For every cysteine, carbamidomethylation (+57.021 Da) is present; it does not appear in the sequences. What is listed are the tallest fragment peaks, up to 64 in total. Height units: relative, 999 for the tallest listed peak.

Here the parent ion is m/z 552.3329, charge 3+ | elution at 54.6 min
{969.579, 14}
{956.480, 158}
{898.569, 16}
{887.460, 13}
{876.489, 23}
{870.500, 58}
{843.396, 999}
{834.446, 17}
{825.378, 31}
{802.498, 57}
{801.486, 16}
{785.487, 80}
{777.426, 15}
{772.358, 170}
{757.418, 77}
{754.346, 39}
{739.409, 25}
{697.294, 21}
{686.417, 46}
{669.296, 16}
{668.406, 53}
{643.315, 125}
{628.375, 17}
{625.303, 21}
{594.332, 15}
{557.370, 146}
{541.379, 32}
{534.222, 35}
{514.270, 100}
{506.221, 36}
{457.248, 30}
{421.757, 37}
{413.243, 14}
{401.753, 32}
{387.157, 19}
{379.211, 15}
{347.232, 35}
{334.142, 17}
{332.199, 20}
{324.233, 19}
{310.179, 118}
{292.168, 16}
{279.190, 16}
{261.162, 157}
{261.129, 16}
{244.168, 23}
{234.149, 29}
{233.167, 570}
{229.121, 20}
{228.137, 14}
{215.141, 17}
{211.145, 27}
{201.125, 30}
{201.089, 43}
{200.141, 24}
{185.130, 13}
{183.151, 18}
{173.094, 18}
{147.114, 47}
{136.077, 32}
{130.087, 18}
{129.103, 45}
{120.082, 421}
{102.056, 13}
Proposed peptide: KKELEEIVQ[Deamidated]PIISK [99%]
Elemental formula: C75H131N17O24 | Calculated monoisotopic mass: 1653.9553 Da | Mass error: +13.0 ppm | Backbone bonds with an ion: 9 of 13 | From protein: Endoplasmic reticulum chaperone BiP (HSPA5, P11021) | Position in protein: 620-633 | Protein's organism: Homo sapiens | Observed mass: 1653.977 Da | Order not shown by the fragments: E3-E5, P10-I11
Annotated peaks:
m/z 557.370: y5
m/z 785.487: y7
m/z 757.418: b6
m/z 870.500: b7
m/z 668.406: y6-H2O
m/z 147.114: y1
m/z 686.417: y6
m/z 129.103: b2++
m/z 347.232: y3
m/z 234.149: y2
m/z 739.409: b6-H2O
m/z 130.087: y1-NH3
m/z 628.375: b5
m/z 279.190: y5++
m/z 898.569: y8
m/z 379.211: b6++
m/z 969.579: b8
m/z 102.056: immonium E

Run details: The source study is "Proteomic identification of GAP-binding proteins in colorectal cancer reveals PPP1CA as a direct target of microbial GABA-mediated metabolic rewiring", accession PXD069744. The material is from Homo sapiens. Sample details: strain: RKO; material: cell lysate; health: colorectal cancer; treatment: glyceraldehyde 3-phosphate. Digest: trypsin. Fragment spectra were generated by HCD and measured on Orbitrap Fusion Lumos.